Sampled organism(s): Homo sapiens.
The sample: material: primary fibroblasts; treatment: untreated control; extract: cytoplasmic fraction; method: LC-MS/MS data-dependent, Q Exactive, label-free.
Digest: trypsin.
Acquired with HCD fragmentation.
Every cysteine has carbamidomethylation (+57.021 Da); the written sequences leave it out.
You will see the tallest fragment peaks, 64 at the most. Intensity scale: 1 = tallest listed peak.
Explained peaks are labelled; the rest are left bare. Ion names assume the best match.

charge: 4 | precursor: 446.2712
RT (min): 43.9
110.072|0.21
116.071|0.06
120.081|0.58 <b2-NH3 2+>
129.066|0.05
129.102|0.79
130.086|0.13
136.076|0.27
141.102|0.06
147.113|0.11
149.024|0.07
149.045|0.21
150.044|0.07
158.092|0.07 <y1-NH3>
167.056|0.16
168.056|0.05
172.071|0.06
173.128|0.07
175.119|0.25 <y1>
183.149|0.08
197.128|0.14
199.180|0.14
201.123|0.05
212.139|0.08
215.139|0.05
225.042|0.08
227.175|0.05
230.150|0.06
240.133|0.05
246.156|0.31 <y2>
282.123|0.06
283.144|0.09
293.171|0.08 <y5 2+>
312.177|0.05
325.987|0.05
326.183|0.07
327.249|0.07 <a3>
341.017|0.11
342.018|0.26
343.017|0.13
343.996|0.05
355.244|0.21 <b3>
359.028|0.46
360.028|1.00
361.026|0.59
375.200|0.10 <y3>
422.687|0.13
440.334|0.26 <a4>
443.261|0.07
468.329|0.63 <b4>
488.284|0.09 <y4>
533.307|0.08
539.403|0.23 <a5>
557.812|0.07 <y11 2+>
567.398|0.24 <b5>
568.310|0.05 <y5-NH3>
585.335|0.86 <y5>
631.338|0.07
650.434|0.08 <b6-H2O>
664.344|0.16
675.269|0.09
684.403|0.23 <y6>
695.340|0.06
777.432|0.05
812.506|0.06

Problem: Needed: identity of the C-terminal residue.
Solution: Arginine, written R.

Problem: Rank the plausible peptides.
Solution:
1) RVVLVTSGGTKVPLEAR (confidence 99%)